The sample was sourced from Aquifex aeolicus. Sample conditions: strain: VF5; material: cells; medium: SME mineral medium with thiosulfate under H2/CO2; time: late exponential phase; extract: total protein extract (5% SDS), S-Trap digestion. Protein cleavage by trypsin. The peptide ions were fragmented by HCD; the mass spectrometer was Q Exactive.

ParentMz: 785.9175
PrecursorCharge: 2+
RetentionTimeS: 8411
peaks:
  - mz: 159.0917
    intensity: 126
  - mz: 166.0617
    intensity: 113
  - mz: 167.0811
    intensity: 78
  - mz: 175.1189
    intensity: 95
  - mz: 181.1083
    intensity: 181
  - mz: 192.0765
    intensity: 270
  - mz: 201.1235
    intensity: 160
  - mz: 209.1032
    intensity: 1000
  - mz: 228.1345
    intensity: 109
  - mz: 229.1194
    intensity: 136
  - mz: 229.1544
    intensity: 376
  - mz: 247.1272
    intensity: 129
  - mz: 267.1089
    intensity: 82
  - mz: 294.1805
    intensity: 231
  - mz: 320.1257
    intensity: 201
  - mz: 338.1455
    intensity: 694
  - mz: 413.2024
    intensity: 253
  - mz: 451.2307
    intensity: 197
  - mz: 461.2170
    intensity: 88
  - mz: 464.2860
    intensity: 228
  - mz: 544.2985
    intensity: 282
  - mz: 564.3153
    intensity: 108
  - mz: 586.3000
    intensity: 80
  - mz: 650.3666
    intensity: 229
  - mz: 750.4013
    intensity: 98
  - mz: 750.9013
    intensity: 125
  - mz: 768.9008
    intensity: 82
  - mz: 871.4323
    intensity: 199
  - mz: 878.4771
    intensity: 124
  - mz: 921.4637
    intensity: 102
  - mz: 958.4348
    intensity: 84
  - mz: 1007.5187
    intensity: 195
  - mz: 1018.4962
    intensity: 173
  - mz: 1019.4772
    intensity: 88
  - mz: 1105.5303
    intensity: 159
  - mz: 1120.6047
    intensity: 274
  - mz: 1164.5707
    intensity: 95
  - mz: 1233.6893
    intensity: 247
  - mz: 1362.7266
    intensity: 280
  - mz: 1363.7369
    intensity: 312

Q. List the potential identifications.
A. AHEILEEVWGLFK [99%]

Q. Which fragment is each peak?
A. [(159.0917, "W immonium"), (181.1083, "a2"), (201.1235, "int EV-CO"), (209.1032, "b2"), (229.1194, "int EV"), (267.1089, "int HE"), (294.1805, "y2"), (338.1455, "b3"), (451.2307, "b4"), (464.2860, "y4"), (564.3153, "b5"), (650.3666, "y5"), (750.4013, "y12 2+"), (750.9013, "y12 2+ isotope"), (878.4771, "y7"), (921.4637, "b8"), (1007.5187, "y8"), (1120.6047, "y9"), (1164.5707, "b10"), (1233.6893, "y10"), (1362.7266, "y11"), (1363.7369, "y11 isotope")]

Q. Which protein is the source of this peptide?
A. Uncharacterized protein aq_591 (aq_591, O66853), residues 239 to 251.